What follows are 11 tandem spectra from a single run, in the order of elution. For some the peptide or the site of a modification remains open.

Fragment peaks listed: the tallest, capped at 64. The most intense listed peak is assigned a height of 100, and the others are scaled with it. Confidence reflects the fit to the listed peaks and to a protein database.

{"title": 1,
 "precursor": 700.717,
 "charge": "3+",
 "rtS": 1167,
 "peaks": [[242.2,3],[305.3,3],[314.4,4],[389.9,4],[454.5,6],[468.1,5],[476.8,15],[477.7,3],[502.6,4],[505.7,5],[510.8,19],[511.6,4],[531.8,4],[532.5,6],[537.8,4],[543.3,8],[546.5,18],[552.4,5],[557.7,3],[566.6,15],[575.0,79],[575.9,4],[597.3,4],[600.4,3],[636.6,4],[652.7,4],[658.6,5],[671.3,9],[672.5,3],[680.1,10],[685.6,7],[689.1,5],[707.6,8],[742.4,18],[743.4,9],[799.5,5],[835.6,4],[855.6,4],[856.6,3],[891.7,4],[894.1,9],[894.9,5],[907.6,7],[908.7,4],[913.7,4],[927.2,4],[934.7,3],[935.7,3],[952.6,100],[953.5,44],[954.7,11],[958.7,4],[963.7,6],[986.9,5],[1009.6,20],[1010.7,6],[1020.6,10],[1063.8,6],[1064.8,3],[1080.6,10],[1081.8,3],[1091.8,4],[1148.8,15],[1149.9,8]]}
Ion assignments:
mz,ion
543.3,y5
671.3,y6 +Q
742.4,y7 +A
855.6,y8 +L
952.6,y9 +P
476.8,y9²⁺
1080.6,y10 +Q
597.3,y11²⁺ +I
894.1,y17²⁺
314.4,b2 +[Carbamidomethyl]-KK
907.6,b8
1020.6,b9 +I
510.8,b9²⁺
575.0,b10²⁺ +Q
680.1,b12²⁺ +PL
891.7,b16²⁺
927.2,b17²⁺ +A
672.5,y6+i
743.4,y7+i
908.7,b8+i
953.5,y9+i
1081.8,y10+i
Suggested sequence: [Carbamidomethyl]-KKGQHAAEIQPLAQSHATK
ID confidence: 0.35
Competing matches: KK[Carbamidomethyl]GQHAAEIQPLAQSHATK (0.20); K[Carbamidomethyl]KGQHAAEIQPLAQSHATK (0.10); KKGQH[Carbamidomethyl]AAEIQPLAQSHATK (0.10)
The fragments leave the site open.
Precursor neutral mass: 2099.129 Da

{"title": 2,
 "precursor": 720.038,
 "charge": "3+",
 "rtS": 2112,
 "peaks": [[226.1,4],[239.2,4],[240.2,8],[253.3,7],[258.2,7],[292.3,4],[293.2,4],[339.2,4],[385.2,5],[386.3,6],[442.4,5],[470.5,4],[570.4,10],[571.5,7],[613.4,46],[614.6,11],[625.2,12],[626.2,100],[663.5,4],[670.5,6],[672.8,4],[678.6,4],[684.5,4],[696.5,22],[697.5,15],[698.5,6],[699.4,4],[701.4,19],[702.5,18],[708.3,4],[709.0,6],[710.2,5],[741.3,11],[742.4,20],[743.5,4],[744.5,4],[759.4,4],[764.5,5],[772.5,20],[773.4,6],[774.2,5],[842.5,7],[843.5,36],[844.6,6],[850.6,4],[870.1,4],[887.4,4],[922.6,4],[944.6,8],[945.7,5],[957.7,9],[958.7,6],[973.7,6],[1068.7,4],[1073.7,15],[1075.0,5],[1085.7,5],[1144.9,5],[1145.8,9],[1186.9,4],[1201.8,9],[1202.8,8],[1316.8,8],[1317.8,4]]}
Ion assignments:
mz,ion
613.4,y5
842.5,y7 +KT
957.7,y8 +D
1085.7,y9 +Q
442.4,b3 +[Carbamidomethyl]-IRD
570.4,b4 +Q
701.4,b5 +M
772.5,b6 +A
843.5,b7 +A
944.6,b8 +T
1073.7,b9 +E
1201.8,b10 +Q
1316.8,b11 +D
258.2,y2-NH3
386.3,y3-NH3
696.5,y6-H2O
614.6,y5+i
844.6,b7+i
945.7,b8+i
958.7,y8+i
1202.8,b10+i
1317.8,b11+i
Suggested sequence: [Carbamidomethyl]-IRDQMAATEQDKTPLQQK
ID confidence: 0.65
Competing matches: IRD[Carbamidomethyl]QMAATEQDKTPLQQK (0.05)
The fragments leave the site open.
Precursor neutral mass: 2157.092 Da

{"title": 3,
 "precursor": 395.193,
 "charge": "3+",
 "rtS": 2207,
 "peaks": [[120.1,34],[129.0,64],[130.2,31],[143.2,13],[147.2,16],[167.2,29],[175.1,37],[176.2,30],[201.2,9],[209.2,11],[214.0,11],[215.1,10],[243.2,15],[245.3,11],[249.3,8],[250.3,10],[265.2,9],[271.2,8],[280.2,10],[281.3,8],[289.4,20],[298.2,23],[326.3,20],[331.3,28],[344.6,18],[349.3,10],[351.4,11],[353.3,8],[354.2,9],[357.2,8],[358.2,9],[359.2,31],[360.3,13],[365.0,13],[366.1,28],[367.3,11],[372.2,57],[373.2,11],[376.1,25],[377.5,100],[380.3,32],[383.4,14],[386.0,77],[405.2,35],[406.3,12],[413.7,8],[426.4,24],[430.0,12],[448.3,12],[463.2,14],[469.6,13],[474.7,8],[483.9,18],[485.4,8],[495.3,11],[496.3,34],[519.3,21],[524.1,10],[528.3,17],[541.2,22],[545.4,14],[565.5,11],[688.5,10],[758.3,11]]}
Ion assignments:
mz,ion
147.2,y1 +K
289.4,y3 +AA
426.4,y4 +H
541.2,y5 +D
688.5,y6 +F
430.0,y8²⁺ +GL
495.3,y9²⁺ +M
326.3,b2 +[Carbamidomethyl]-HM
383.4,b3 +G
496.3,b4 +L
758.3,b6 +FD
448.3,b7²⁺ +H
483.9,b8²⁺ +A
519.3,b9²⁺ +A
167.2,a1
298.2,a2
271.2,y5²⁺ or y3-H2O
120.1,imm. F
Suggested sequence: [Carbamidomethyl]-HMGLFDHAAK
ID confidence: 0.70
Competing matches: H[Carbamidomethyl]MGLFDHAAK (0.20)
The fragments leave the site open.
From protein: Isocitrate dehydrogenase [NAD] subunit alpha, mitochondrial (Idh3a, Q9D6R2)
Position in protein: 317-326
Taxon: Mus musculus
Precursor neutral mass: 1182.557 Da

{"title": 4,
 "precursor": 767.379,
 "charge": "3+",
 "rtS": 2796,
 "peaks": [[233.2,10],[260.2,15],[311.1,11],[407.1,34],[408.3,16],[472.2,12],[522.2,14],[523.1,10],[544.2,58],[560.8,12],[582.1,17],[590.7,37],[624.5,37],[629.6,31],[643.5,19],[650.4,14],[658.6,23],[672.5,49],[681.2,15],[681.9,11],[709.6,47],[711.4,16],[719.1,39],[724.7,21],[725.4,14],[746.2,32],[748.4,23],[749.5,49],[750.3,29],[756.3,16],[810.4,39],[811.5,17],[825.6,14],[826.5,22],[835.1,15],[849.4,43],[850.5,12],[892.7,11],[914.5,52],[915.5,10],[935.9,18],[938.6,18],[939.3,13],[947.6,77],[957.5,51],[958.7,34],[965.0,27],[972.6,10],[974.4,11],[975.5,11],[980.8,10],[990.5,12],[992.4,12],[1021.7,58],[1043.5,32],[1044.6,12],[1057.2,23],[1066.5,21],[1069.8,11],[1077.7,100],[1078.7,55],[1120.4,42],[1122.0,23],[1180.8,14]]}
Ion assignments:
mz,ion
260.2,y2 +LK
407.1,y3 +F
1120.4,y9
560.8,y9²⁺
624.5,y10²⁺ +K
522.2,b4
749.5,b6 +QV
590.7,b10²⁺
947.6,b16²⁺
1077.7,b18²⁺ +FL
938.6,b16-H2O²⁺
750.3,b6+i
Suggested sequence: [Carbamidomethyl]-MLGYQVTDSKVEQQDNFLK
ID confidence: 0.70
Precursor neutral mass: 2299.115 Da

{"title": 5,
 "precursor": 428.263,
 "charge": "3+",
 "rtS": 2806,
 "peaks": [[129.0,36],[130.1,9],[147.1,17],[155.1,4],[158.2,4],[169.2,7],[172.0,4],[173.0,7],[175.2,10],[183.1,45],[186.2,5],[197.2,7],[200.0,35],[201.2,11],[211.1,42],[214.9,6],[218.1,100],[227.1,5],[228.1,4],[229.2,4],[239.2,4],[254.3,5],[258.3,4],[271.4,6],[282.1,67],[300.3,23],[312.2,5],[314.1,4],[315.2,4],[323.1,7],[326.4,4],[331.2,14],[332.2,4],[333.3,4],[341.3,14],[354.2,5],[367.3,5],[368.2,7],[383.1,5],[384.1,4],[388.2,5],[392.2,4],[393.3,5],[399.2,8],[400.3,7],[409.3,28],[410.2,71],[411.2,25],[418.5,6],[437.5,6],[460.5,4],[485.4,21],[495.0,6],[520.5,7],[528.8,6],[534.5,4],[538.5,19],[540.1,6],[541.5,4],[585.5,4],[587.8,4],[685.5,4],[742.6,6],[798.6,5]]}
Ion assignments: no assignments
Suggested sequence: no peptide assigned
Precursor neutral mass: 1281.767 Da

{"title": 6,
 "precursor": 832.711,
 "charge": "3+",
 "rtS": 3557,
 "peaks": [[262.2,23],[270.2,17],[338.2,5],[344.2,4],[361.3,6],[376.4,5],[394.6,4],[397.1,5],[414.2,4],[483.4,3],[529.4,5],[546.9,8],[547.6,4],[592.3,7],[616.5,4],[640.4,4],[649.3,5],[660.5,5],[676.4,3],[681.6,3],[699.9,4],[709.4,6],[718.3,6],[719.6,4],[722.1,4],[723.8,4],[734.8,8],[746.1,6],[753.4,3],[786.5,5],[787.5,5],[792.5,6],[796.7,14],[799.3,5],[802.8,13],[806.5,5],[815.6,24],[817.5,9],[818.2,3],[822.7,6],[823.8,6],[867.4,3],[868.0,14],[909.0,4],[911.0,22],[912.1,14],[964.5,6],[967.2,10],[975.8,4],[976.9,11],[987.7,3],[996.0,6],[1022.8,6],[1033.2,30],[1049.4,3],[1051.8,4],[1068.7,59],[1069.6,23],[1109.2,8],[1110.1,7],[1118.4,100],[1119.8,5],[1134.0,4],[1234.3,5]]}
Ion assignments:
mz,ion
817.5,y7
796.7,y13²⁺
911.0,y16²⁺ +SAA
1033.2,y18²⁺ +DE
1068.7,y19²⁺ +A
361.3,b3 +TC[Carbamidomethyl]V
676.4,b6 +ADE
909.0,b16²⁺
529.4,b5-H2O
262.2,y2 or b2
1118.4,y20²⁺ or b20²⁺
Suggested sequence: TC[Carbamidomethyl]VADESAANC[Carbamidomethyl]DK[Carbamidomethyl]SLHTLFGDK
ID confidence: 0.15
Competing matches: TC[Carbamidomethyl]VADESAANC[Carbamidomethyl]D[Carbamidomethyl]KSLHTLFGDK (0.10); TC[Carbamidomethyl]VADESAANC[Carbamidomethyl]DKSLHTLFGD[Carbamidomethyl]K (0.10)
The fragments leave the site open.
Precursor neutral mass: 2495.111 Da

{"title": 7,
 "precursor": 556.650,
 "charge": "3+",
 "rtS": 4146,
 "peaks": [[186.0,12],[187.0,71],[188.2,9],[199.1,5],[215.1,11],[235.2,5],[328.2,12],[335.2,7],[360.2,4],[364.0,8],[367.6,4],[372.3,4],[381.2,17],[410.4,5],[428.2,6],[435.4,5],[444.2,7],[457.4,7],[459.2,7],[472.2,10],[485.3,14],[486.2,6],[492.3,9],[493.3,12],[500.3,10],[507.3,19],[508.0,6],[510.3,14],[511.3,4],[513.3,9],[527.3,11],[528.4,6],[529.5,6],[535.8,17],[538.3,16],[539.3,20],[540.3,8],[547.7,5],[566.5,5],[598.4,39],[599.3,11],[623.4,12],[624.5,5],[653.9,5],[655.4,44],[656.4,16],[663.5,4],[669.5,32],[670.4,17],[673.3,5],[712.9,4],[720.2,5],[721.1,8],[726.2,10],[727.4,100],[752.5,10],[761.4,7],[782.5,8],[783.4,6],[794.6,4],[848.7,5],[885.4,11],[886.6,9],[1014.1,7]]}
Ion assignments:
mz,ion
598.4,y6
669.5,y7 +A
335.2,y7²⁺
782.5,y8 +I
472.2,y9²⁺ +C[Carbamidomethyl]
566.5,b5
364.0,b6²⁺ +C[Carbamidomethyl]
500.3,b8²⁺ +C[Carbamidomethyl]I
535.8,b9²⁺ +A
761.4,b14²⁺
752.5,b14-H2O²⁺
726.2,b13²⁺ or b6
599.3,y6+i
670.4,y7+i
Suggested sequence: K[Carbamidomethyl]PIGLC[Carbamidomethyl]C[Carbamidomethyl]IAPVLAAK
ID confidence: 0.45
Competing matches: [Carbamidomethyl]-KPIGLC[Carbamidomethyl]C[Carbamidomethyl]IAPVLAAK (0.40)
The fragments leave the site open.
From protein: Glutamine amidotransferase-like class 1 domain-containing protein 3, mitochondrial (Gatd3, Q9D172)
Position in protein: 169-183
Taxon: Mus musculus
Precursor neutral mass: 1666.928 Da

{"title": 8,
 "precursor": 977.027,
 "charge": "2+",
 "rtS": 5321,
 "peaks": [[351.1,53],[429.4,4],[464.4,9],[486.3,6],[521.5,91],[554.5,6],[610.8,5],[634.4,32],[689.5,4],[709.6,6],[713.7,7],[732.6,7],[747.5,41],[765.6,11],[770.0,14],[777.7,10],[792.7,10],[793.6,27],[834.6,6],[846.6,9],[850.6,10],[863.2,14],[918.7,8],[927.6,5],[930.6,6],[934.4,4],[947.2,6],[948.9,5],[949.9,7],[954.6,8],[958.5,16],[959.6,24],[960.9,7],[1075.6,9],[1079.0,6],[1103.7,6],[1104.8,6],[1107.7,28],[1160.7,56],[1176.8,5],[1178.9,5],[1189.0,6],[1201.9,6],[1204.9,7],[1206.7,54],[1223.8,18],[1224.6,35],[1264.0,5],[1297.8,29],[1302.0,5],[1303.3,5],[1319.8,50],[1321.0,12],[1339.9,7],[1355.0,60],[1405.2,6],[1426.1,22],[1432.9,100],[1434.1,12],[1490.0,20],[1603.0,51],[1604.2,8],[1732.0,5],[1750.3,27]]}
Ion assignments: no assignments
Suggested sequence: no peptide assigned
Precursor neutral mass: 1952.039 Da

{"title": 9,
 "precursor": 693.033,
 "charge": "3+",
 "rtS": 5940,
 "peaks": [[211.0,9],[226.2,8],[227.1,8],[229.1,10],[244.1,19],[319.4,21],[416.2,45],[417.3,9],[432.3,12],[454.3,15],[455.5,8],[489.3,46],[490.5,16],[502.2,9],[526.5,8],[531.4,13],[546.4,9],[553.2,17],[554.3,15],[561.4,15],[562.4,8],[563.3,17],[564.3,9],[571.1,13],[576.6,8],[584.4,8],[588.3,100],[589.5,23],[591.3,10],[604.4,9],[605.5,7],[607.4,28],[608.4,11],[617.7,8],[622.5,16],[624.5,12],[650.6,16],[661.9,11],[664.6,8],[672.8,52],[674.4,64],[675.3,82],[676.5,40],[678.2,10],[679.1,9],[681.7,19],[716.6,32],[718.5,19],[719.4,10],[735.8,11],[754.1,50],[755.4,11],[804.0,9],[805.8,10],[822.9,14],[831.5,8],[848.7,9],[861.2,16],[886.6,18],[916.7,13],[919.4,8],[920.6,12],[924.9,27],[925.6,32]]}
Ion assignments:
mz,ion
416.2,y4
531.4,y5 +D
588.3,y6 +G
716.6,y7 +K
886.6,y9 +GL
661.9,y13²⁺
718.5,y14²⁺ +I
754.1,y15²⁺ +A
924.9,y18²⁺ +ENV
229.1,b2 +EV
755.4,b7
681.7,b13²⁺
831.5,b16²⁺ +KGD
454.3,b4-H2O
417.3,y4+i
Suggested sequence: EVENVAITALEGLKGDLAGR plus a sodium ion in place of a proton (+21.982 Da), site not determined
ID confidence: 0.40
Precursor neutral mass: 2076.077 Da

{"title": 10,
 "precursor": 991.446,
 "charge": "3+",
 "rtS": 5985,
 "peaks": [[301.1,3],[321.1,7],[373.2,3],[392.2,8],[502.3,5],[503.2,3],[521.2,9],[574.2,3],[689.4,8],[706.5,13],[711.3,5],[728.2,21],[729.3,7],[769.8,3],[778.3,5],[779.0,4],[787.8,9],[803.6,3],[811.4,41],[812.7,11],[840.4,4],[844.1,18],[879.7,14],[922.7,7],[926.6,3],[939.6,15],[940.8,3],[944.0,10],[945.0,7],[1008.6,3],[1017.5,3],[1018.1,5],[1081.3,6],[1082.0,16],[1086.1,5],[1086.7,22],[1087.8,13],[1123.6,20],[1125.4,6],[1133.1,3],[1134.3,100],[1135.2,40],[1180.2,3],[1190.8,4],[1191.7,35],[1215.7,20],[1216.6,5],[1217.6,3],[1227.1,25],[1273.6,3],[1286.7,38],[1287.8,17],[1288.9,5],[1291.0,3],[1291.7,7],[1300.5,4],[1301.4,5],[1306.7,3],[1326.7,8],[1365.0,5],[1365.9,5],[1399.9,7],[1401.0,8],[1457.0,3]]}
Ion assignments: no assignments
Suggested sequence: no confident match
Precursor neutral mass: 2971.316 Da

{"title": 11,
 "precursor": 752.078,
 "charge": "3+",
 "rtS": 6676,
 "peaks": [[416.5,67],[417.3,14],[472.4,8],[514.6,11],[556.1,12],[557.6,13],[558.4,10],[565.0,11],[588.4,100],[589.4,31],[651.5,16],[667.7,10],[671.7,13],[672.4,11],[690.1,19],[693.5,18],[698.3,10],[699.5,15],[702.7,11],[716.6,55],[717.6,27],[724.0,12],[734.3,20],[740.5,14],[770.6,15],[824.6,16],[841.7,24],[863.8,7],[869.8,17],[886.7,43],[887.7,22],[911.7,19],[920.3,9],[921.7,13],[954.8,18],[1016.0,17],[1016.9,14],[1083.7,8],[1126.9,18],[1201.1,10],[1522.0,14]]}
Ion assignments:
mz,ion
416.5,y4
588.4,y6 +GD
716.6,y7 +K
886.7,y9 +GL
1016.0,y10 +E
565.0,y11²⁺ +L
472.4,y14³⁺ +ITA
557.6,b4
671.7,b5 +N
770.6,b6 +V
841.7,b7 +A
954.8,b8 +I
1126.9,b10 +TA
920.3,b17²⁺
514.6,y5-NH3
869.8,y9-NH3
734.3,y15-H2O²⁺
824.6,b7-NH3
417.3,y4+i
589.4,y6+i
717.6,y7+i
887.7,y9+i
1016.9,y10+i
Suggested sequence: [Carbamyl]-REVENVAITALEGLKGDLAGR
ID confidence: 0.45
Precursor neutral mass: 2253.212 Da

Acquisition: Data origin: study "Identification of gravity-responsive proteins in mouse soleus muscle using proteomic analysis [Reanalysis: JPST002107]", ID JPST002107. Origin (species): Mus musculus. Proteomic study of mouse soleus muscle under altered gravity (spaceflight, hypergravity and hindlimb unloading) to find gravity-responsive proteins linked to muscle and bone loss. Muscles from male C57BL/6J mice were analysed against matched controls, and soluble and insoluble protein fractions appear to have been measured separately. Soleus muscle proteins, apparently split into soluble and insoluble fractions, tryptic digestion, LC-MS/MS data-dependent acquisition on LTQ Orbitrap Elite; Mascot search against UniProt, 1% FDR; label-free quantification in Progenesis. Sample details: strain: C57BL/6J; material: soleus muscle; treatment: spaceflight. For digestion, trypsin was used. The spectra were recorded on LTQ Orbitrap Elite. Fragment masses are of low resolution, good to about 0.5 m/z.